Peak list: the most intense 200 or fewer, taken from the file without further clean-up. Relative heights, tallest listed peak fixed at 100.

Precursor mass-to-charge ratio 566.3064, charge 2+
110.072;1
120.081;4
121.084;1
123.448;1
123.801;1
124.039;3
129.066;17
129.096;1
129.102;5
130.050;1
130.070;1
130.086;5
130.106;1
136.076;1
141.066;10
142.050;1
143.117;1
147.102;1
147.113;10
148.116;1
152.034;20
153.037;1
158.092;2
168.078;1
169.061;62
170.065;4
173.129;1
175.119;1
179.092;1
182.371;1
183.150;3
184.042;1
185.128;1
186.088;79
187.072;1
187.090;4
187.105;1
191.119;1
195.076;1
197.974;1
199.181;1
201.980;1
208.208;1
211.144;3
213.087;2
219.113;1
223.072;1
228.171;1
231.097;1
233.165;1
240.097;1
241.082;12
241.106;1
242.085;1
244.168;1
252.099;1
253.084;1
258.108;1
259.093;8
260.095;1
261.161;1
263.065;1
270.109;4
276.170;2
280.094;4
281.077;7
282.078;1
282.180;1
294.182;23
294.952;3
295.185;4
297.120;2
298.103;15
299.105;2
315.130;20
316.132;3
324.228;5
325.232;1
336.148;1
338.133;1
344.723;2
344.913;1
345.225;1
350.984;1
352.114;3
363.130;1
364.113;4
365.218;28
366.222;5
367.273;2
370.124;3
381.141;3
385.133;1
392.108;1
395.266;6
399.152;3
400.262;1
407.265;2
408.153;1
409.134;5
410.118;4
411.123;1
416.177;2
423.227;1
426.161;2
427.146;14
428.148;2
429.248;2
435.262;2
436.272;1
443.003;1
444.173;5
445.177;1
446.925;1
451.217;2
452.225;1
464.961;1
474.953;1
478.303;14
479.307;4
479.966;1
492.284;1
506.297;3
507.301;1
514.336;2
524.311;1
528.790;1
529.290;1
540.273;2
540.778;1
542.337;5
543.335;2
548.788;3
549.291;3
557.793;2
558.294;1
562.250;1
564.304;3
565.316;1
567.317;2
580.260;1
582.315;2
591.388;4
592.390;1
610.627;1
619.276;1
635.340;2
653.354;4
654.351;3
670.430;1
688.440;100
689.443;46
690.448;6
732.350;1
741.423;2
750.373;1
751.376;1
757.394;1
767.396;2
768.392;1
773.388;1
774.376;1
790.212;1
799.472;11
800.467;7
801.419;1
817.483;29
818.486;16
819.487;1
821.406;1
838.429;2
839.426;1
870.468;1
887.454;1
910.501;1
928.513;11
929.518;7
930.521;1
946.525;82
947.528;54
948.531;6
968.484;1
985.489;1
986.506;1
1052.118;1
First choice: GQEEPLLAFK (0.99)
PTMs: none | Elemental formula: C52H82N12O16 | Calculated monoisotopic mass: 1130.5972 Da | Precursor mass error: +0.9 ppm | Intensity explained: 80% | Cleavages seen: 8 of 9 | Protein: Telomerase-binding protein EST1A (SMG6, Q86US8) | Residues: 1140-1149 | Observed mass: 1130.598 Da
Ions assigned:
m/z 120.081: immonium F
m/z 121.084: immonium F 13C
m/z 129.102: y1-H2O
m/z 130.086: y1-NH3
m/z 147.113: y1
m/z 148.116: y1 13C
m/z 158.092: a2
m/z 168.078: b2-H2O
m/z 169.061: b2-NH3
m/z 170.065: b2-NH3 13C
m/z 183.150: internal PL-CO
m/z 185.128: internal LA
m/z 186.088: b2
m/z 187.090: b2 13C
m/z 191.119: internal AF-CO
m/z 211.144: internal PL
m/z 219.113: internal AF
m/z 231.097: internal EE-CO
m/z 240.097: internal QE-H2O
m/z 241.082: internal EE-H2O
m/z 242.085: internal EE-H2O 13C
m/z 258.108: internal QE
m/z 259.093: internal EE
m/z 260.095: internal EE 13C
m/z 276.170: y2-H2O
m/z 294.182: y2
m/z 295.185: y2 13C
m/z 297.120: b3-H2O
m/z 298.103: b3-NH3
m/z 299.105: b3-NH3 13C
m/z 315.130: b3
m/z 316.132: b3 13C
m/z 324.228: internal PLL
m/z 325.232: internal PLL 13C
m/z 344.723: y6(2+)
m/z 345.225: y6(2+) 13C
m/z 365.218: y3
m/z 366.222: y3 13C
m/z 395.266: internal PLLA
m/z 416.177: a4
m/z 426.161: b4-H2O
m/z 427.146: b4-NH3
m/z 428.148: b4-NH3 13C
m/z 444.173: b4
m/z 445.177: b4 13C
m/z 478.303: y4
m/z 479.307: y4 13C
m/z 528.790: y9-H2O(2+)
m/z 529.290: y9-H2O(2+) 13C
m/z 542.337: internal PLLAF
m/z 557.793: precursor-NH3(2+)
m/z 558.294: precursor-NH3(2+) 13C
m/z 591.388: y5
m/z 592.390: y5 13C
m/z 688.440: y6
m/z 689.443: y6 13C
m/z 690.448: y6 13C2
m/z 750.373: b7-NH3
m/z 751.376: b7-NH3 13C
m/z 767.396: b7
m/z 768.392: b7 13C
m/z 799.472: y7-H2O
m/z 817.483: y7
m/z 818.486: y7 13C
m/z 819.487: y7 13C2
m/z 821.406: b8-NH3
m/z 838.429: b8
m/z 839.426: b8 13C
m/z 928.513: y8-H2O
m/z 929.518: y8-H2O 13C
m/z 930.521: y8-H2O 13C2
m/z 946.525: y8
m/z 947.528: y8 13C
m/z 948.531: y8 13C2

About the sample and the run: Source organism: Homo sapiens. Precursors were fragmented using HCD.